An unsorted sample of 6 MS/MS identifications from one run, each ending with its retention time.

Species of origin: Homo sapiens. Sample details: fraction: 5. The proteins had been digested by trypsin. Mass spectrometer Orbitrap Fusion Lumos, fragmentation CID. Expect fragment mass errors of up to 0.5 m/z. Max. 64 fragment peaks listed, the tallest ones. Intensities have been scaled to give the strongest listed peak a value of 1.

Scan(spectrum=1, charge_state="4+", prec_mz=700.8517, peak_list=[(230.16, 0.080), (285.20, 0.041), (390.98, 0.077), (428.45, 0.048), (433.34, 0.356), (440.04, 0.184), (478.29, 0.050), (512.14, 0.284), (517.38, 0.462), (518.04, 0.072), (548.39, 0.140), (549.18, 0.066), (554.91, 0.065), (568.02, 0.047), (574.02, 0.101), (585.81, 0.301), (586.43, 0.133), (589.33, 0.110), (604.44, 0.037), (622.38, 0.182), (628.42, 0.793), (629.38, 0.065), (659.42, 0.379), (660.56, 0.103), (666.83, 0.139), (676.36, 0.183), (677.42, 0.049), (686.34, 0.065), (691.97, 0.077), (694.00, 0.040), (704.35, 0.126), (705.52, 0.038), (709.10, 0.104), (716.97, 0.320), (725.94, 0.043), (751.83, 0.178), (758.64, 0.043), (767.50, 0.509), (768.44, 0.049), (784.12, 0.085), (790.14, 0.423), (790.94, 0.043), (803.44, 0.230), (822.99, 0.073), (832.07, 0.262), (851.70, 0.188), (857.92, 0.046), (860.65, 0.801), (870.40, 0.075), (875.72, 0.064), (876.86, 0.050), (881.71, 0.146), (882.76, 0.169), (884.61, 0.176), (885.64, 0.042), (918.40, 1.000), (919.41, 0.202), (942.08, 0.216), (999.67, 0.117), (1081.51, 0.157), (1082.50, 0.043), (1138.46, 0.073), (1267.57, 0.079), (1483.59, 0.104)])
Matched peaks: 433.34: y2, 548.39: y3, 517.38: y5²⁺, 585.81: y6²⁺, 716.97: y8²⁺, 767.50: y9²⁺, 512.14: y9³⁺, 832.07: y10²⁺, 860.65: y11²⁺, 574.02: y11³⁺, 942.08: y12²⁺, 628.42: y12³⁺, 999.67: y13²⁺, 666.83: y13³⁺, 589.33: b3, 704.35: b4, 803.44: b5, 918.40: b6, 1081.51: b7, 1138.46: b8, 1267.57: b9, 1483.59: b11, 884.61: b13²⁺, 709.10: b14³⁺, 751.83: b15³⁺, 790.14: b16³⁺, 758.64: y9-H2O²⁺, 822.99: y10-H2O²⁺, 851.70: y11-H2O²⁺, 686.34: b4-H2O, 659.42: y7²⁺ or y4-NH3, 676.36: y4 or a4, 705.52: b4 13C, 919.41: b6 13C, 1082.50: b7 13C
Rank 1: (+229.16)-ETEDVDYGETDFHK(+229.16)QDGK(+229.16)
Conf.: near certain, 99%
Other candidates: none
Recorded at 51.8 min

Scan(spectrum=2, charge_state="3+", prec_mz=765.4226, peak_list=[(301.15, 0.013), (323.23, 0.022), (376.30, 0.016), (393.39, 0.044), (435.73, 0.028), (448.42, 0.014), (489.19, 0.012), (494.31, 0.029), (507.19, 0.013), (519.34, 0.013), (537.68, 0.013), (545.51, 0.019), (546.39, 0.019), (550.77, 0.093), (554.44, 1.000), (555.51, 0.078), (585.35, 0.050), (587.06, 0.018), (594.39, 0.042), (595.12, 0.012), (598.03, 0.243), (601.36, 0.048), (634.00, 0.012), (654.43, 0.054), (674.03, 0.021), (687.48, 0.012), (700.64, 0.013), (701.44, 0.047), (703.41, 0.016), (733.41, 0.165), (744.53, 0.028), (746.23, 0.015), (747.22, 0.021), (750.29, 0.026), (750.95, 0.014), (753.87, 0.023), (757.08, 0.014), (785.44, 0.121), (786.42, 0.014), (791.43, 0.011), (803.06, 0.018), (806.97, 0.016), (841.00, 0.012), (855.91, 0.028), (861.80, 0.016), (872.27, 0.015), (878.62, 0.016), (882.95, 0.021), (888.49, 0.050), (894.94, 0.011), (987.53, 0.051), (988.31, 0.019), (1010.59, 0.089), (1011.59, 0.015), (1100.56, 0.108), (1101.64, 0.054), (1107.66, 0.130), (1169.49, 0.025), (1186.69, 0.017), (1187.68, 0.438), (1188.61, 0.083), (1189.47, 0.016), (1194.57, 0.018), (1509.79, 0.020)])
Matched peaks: 601.36: y3, 785.44: y5, 393.39: y5²⁺, 1010.59: y7, 1107.66: y8, 554.44: y8²⁺, 598.03: y9²⁺, 654.43: y10²⁺, 888.49: b5, 987.53: b6, 494.31: b6²⁺, 1100.56: b7, 550.77: b7²⁺, 1187.68: b8, 594.39: b8²⁺, 1509.79: b11, 585.35: b8-H2O²⁺, 786.42: y5 13C, 1011.59: y7 13C, 1101.64: b7 13C, 1188.61: b8 13C
Rank 1: (+229.16)-EQQSWVISPPQPSPQK(+229.16)
Conf.: near certain, 99%
Other candidates: none
Recorded at 83.4 min

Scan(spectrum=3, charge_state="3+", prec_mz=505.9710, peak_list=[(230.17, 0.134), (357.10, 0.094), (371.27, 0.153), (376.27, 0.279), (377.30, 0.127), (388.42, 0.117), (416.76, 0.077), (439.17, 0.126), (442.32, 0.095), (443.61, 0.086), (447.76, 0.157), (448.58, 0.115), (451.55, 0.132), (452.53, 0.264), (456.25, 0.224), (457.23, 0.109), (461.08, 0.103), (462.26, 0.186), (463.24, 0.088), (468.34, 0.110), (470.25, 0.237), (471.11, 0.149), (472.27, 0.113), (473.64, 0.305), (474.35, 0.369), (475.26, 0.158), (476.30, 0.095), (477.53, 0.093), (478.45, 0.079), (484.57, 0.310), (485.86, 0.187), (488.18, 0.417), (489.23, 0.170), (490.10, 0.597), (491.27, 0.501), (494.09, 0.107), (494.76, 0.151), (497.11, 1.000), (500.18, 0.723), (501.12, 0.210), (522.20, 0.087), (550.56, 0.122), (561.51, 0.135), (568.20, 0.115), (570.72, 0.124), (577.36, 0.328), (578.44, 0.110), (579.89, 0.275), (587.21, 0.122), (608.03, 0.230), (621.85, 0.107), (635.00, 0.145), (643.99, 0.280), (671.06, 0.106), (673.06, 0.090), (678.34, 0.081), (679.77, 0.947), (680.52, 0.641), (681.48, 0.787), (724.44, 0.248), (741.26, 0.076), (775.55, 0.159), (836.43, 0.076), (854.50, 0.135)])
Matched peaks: 376.27: y1, 490.10: y2, 577.36: y3, 678.34: y4, 775.55: y5, 388.42: y5²⁺, 579.89: y8²⁺, 741.26: b4, 371.27: b4²⁺, 470.25: b6²⁺, 500.18: precursor-H2O³⁺, 578.44: y3 13C
Rank 1: (+229.16)-QRLNPTSNK(+229.16)
Conf.: near certain, 99%
Other candidates: none
Recorded at 24.2 min

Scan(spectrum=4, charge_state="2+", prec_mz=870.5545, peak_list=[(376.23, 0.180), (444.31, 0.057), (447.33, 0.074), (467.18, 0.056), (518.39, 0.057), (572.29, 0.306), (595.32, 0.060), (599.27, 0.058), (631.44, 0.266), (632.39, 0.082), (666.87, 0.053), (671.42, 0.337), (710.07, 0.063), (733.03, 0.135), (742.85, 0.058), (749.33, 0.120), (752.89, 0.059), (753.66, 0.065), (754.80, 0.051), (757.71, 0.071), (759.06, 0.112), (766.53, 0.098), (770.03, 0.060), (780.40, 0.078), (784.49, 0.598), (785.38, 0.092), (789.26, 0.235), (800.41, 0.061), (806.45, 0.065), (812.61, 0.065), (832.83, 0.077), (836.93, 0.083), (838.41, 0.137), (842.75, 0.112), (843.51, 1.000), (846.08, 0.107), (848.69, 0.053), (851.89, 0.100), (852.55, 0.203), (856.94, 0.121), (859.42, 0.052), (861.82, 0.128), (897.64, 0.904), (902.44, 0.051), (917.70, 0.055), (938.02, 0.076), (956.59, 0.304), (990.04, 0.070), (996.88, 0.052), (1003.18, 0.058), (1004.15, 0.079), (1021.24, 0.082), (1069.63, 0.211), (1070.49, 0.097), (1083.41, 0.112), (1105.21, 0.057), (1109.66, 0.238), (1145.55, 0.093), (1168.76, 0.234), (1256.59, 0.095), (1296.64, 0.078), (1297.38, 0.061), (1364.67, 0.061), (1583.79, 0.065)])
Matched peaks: 376.23: y1, 447.33: y2, 518.39: y3, 631.44: y4, 843.51: y6, 956.59: y7, 1069.63: y8, 1168.76: y9, 444.31: b2, 572.29: b3, 671.42: b4, 784.49: b5, 897.64: b6, 1109.66: b8, 766.53: b5-H2O, 861.82: precursor-H2O²⁺, 632.39: y4 13C, 785.38: b5 13C, 1070.49: y8 13C
Rank 1: (+229.16)-TLQVLLPDLAAK(+229.16)
Conf.: near certain, 99%
Other candidates: none
Recorded at 128.1 min

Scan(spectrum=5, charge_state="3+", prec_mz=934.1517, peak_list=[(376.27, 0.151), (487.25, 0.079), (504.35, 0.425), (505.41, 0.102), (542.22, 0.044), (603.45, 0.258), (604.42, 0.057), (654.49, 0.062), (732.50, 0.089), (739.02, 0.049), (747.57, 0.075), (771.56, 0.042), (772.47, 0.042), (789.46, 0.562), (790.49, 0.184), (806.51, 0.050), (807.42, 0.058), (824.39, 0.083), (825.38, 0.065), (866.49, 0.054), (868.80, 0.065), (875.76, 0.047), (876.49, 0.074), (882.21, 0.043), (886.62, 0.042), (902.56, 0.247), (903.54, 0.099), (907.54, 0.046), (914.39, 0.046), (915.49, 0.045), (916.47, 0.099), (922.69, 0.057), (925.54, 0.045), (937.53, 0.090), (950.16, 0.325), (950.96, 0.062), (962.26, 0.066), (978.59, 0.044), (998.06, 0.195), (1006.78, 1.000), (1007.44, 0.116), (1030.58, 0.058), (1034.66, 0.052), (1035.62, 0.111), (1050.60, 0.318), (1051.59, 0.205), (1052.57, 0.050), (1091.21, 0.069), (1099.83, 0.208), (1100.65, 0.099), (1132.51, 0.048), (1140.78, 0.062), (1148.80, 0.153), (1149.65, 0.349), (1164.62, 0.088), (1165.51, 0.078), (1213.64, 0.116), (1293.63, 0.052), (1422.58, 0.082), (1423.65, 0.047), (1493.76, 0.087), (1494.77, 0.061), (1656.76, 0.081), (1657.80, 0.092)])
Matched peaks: 376.27: y1, 504.35: y2, 603.45: y3, 732.50: y4, 789.46: y5, 902.56: y6, 1030.58: y7, 654.49: y9²⁺, 487.25: b4, 824.39: b7, 937.53: b8, 1050.60: b9, 1164.62: b10, 1293.63: b11, 1422.58: b12, 1493.76: b13, 747.57: b13²⁺, 1656.76: b14, 950.16: b16²⁺, 1006.78: b17²⁺, 1099.83: b19²⁺, 771.56: y5-H2O, 1148.80: y18-H2O²⁺ or b20²⁺, 505.41: y2 13C, 604.42: y3 13C, 790.49: y5 13C, 903.54: y6 13C, 1051.59: b9 13C, 1165.51: b10 13C, 1423.65: b12 13C, 1494.77: b13 13C, 1657.80: b14 13C
Rank 1: (+42.01)-MELAHSLLLNEEAYNQLGEVQK(+229.16)
Conf.: near certain, 99%
Other candidates: none
Recorded at 140.5 min

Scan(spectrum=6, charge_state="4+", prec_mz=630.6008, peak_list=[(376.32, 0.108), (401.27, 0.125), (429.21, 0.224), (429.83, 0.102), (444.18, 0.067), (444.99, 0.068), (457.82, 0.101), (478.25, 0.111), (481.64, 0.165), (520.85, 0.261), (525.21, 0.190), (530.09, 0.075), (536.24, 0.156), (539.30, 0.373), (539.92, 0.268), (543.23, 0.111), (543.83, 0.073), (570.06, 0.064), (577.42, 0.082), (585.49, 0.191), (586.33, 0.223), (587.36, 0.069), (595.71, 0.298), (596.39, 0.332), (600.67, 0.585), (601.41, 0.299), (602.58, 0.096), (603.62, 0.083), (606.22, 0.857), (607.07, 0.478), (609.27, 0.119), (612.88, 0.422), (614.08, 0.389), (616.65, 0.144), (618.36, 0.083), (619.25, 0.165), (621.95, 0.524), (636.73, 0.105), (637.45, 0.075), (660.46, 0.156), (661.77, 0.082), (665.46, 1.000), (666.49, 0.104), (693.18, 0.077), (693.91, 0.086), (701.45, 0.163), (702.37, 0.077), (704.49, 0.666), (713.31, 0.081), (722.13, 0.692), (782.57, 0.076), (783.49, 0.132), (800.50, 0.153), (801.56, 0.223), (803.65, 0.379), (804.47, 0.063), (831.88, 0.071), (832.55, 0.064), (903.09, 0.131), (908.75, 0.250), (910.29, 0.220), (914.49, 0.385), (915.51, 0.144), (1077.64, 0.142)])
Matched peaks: 376.32: y1, 701.45: y4, 665.46: y9²⁺, 722.13: y10²⁺, 803.65: y11²⁺, 536.24: y11³⁺, 908.75: y13²⁺, 606.22: y13³⁺, 704.49: b4, 801.56: b5, 914.49: b6, 1077.64: b7, 660.46: b9²⁺, 831.88: b12²⁺, 910.29: b13²⁺, 783.49: b5-H2O, 401.27: y8³⁺ or b5²⁺, 702.37: y4 13C, 915.51: b6 13C
Rank 1: (+229.16)-LETMPLYLEDDIRPDIK(+229.16)
Conf.: near certain, 99%
Other candidates: none
Recorded at 124.3 min